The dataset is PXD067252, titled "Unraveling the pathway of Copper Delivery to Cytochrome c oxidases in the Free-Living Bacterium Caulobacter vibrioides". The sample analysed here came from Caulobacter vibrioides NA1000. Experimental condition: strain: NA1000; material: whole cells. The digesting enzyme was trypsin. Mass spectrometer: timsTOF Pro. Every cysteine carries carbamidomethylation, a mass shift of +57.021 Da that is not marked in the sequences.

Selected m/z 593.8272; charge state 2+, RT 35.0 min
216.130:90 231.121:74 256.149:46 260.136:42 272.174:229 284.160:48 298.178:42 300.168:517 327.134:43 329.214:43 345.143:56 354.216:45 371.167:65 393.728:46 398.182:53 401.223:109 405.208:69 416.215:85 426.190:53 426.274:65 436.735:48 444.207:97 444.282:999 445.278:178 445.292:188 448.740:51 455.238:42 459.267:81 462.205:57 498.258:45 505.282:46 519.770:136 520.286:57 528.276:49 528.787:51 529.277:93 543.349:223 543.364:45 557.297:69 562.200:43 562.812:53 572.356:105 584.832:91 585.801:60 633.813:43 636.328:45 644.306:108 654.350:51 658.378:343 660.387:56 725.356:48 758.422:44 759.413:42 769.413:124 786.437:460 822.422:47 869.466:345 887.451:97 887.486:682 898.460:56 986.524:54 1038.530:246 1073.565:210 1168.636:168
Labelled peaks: 298.178 = int(PLS); 300.168 = b2; 345.143 = int(TQD); 401.223 = b3; 426.274 = y4-H2O; 444.207 = int(TQDV); 444.282 = y4; 528.276 = y9-H2O 2+; 529.277 = b4; 543.349 = y5; 644.306 = b5; 658.378 = y6; 725.356 = b6-H2O; 769.413 = y7-NH3; 786.437 = y7; 822.422 = b7-H2O; 869.466 = y8-H2O; 887.486 = y8; 1073.565 = y9
Best match: LWTQDVPLSK
Chance of being right: 99%
Modifications: none | Molecular formula: C55H87N13O16 | Calculated mass: 1185.6394 Da | Mass error: +0.4 ppm | Intensity explained: 58% | Bonds covered: 6 of 9 | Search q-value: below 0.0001 | Protein match: M28-family zinc peptidase (CCNA_03205, A0A0H3CE84) | Protein positions: 80-89 | Species: Caulobacter vibrioides | Neutral mass: 1185.640 Da